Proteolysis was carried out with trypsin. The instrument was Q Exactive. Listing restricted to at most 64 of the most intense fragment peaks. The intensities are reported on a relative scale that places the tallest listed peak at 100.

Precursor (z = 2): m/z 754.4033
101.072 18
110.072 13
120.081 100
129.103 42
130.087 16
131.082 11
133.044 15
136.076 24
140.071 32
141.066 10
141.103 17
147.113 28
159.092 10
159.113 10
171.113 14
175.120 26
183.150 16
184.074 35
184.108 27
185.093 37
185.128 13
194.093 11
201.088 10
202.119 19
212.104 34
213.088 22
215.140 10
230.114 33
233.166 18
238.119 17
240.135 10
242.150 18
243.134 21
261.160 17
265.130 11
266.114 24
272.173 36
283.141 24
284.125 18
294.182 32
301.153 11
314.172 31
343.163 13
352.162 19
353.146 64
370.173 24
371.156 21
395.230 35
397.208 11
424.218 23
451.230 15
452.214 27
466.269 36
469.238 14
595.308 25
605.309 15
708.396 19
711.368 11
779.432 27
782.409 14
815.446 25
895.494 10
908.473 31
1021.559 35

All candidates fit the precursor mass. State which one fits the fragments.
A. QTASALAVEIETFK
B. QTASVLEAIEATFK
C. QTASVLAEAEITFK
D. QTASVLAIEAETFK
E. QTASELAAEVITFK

Answer: B

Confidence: very high, 99%
Ion assignments: {"y1": 147.113, "y2": 294.182, "y3": 395.230, "y4": 466.269, "y5": 595.308, "y6": 708.396, "y7": 779.432, "y8": 908.473, "y9": 1021.559, "b2": 230.114, "b3": 301.153, "y1-18": 129.103, "y1-17": 130.087, "b2-18": 212.104, "b2-17": 213.088, "b3-18": 283.141, "b3-17": 284.125, "b4-18": 370.173, "b4-17": 371.156, "b5-18": 469.238, "b7-18": 711.368, "b8-18": 782.409, "b9-18": 895.494, "a1": 101.072, "a2": 202.119, "int(AI)": 185.128, "int(EA)": 201.088, "int(LE-28)": 215.140, "int(LE)": 243.134, "int(LEA)": 314.172, "immonium F": 120.081}